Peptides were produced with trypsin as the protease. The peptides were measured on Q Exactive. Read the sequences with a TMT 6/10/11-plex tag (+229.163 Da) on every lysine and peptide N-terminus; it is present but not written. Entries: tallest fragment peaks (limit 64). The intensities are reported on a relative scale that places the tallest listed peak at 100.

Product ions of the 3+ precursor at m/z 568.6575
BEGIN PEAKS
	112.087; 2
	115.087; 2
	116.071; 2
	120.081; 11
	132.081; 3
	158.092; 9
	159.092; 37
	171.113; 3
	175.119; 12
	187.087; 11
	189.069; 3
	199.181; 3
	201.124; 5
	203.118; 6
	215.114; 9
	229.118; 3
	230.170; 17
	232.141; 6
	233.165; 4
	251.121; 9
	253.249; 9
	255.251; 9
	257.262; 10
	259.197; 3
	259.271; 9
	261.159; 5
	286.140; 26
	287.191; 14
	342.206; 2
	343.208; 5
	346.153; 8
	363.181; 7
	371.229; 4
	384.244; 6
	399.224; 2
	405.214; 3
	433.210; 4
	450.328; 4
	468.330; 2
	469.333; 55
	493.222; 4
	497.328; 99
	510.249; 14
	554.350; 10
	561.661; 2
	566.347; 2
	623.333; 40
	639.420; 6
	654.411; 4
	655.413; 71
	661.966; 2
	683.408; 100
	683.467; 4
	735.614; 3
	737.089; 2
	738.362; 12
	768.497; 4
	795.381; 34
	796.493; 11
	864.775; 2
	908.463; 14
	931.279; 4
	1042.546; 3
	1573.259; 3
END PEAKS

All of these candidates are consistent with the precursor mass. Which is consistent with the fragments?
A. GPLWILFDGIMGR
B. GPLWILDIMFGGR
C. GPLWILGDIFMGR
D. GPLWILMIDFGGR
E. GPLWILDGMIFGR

C

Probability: 0.99
Peak identities: R-NH3 immonium 112.087, F immonium 120.081, y1-NH3 158.092, W immonium 159.092, int LG 171.113, y1 175.119, int MG 189.069, int DI-CO 201.124, y2-NH3 215.114, int DI 229.118, whole tag 230.170, y2 232.141, int IF-CO 233.165, a1 259.197, int IF 261.159, int LGD 286.140, b1 287.191, y3-NH3 346.153, y3 363.181, b2 384.244, int ILGD 399.224, int GDIF 433.210, a3 469.333, y4-NH3 493.222, b3 497.328, y4 510.249, y5 623.333, a4 655.413, b4 683.408, y6 738.362, a5 768.497, y7 795.381, b5 796.493, y8 908.463